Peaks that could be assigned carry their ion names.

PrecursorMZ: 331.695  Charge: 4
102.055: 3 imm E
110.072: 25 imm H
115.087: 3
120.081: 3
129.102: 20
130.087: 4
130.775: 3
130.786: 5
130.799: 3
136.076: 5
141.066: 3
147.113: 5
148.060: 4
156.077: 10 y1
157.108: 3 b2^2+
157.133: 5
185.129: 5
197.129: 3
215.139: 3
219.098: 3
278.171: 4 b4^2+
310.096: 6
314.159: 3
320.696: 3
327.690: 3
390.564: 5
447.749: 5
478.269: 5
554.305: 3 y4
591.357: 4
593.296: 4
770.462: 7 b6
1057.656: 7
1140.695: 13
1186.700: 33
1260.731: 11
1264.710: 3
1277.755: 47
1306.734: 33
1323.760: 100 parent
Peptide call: RRLESKIREH
Match confidence: 90%
Alternative assignments: none
Modified residues: none
Chemical formula: C55H98N22O16
Monoisotopic mass: 1322.7531 Da
Matched intensity: 37%
Protein: Keratin, type I cytoskeletal 18 (KRT18, P05783)
Neutral mass: 1322.751 Da

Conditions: The sample analysed here came from Homo sapiens. Experimental condition: material: ovarian tumor tissue; clinical group: high-grade serous ovarian carcinoma; extract: MHC class I immunoprecipitated peptides (W6/32). The peptides were analyzed without enzymatic digestion. Measured on Q Exactive HF.